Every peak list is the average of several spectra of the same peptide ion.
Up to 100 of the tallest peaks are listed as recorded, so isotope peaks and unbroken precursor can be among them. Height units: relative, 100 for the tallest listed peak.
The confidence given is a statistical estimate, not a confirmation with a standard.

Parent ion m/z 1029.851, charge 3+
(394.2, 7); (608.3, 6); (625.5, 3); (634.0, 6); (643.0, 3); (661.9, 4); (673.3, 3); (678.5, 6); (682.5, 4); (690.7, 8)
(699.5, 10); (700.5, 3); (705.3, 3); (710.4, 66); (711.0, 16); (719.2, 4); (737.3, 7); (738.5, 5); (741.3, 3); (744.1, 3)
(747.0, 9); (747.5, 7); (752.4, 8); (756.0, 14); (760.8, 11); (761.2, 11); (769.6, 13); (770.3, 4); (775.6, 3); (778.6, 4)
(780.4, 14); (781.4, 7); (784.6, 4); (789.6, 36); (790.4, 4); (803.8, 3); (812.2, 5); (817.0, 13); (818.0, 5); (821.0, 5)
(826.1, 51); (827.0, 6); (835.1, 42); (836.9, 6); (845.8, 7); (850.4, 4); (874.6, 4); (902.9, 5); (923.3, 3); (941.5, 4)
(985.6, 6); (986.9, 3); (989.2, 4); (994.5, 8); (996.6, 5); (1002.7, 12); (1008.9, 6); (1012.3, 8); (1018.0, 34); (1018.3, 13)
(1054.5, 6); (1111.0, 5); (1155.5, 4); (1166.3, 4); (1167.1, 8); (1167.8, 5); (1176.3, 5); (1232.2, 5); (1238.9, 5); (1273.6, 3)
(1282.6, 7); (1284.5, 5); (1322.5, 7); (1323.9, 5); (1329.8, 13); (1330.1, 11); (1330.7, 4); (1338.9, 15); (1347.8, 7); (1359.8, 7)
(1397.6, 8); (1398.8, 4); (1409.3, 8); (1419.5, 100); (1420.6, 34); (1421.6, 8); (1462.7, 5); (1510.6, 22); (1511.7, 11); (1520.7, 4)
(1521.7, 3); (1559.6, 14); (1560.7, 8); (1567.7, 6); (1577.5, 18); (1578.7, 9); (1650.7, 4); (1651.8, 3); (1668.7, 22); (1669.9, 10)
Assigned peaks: y5 (608.3) | b12++ (699.5) | y12++ (710.4) | y6-H2O (719.2) | y6 (737.3) | b6 (741.3) | b13-H2O++ (747.0) | b13++ (756.0) | y13++ (761.2) | y14-H2O++ (780.4) | y14++ (789.6) | b15-H2O++ (826.1) | b15++ (835.1) | y15++ (845.8) | y7 (850.4) | y18++ (1018.0) | b9 (1054.5) | b10 (1155.5) | b21-H2O++ (1167.1) | b11 (1284.5) | y11 (1322.5) | b24-H2O++ or b24-NH3++ (1338.9) | b12 (1397.6) | y12 (1419.5) | y12 13C (1420.6) | b13 (1510.6) | b13 13C (1511.7) | y13 (1520.7) | y13 13C (1521.7) | y14-H2O (1559.6) | y14-H2O 13C (1560.7) | b14 (1567.7) | y14 (1577.5) | y14 13C (1578.7) | b15 (1668.7)
Suggested sequence: DHVNQFSIITELLGTPPM(+15.99)EVIETIC(+57.02)SK (very strong)
Calculated mass: 3086.5304 Da

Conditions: Material from Schizosaccharomyces pombe was analysed. Ions fragmented via CID. Fragment tolerance: 0.5 m/z.